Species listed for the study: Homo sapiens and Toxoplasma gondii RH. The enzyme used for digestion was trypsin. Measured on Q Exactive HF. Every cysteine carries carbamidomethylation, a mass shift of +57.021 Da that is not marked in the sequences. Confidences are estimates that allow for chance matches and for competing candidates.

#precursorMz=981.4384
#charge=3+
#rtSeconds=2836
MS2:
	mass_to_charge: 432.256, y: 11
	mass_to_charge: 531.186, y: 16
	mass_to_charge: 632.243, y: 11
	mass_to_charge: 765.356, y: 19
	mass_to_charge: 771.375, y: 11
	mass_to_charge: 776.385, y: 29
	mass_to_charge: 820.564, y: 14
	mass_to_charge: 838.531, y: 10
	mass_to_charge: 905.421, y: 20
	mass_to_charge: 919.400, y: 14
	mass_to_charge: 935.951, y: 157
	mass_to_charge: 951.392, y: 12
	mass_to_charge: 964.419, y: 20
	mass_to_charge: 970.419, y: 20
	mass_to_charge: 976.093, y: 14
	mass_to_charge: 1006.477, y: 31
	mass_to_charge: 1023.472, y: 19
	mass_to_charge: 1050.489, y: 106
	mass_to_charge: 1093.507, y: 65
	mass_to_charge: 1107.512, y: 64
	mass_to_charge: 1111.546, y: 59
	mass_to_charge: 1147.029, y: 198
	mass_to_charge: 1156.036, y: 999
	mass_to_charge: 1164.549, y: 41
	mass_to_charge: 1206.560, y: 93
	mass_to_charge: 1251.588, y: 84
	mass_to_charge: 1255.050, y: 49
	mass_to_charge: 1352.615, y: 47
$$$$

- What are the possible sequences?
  {"[Acetyl]-MENNTPNGGDRPQHTSASTESQETGVR": "99%"}

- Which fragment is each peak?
  432.256: y(4)
531.186: b(4)
632.243: b(5)
776.385: y(7)
905.421: y(8)
935.951: y(17)^2+
1006.477: y(9)
1050.489: y(20)^2+
1093.507: y(10)
1107.512: y(21)^2+
1147.029: y(22)-18^2+
1156.036: y(22)^2+
1164.549: y(11)
1206.560: y(23)^2+
1251.588: y(12)
1255.050: y(24)-17^2+
1352.615: y(13)

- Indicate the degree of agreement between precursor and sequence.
  The computed m/z is 981.4358; the error is therefore +2.6 ppm.

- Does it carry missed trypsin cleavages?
  No missed sites.

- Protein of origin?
  NOT2 / NOT3 / NOT5 family domain-containing protein (BN1205_077300, B9QBV0, Toxoplasma gondii), residues 1 to 27.

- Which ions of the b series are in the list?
  b4 and b5.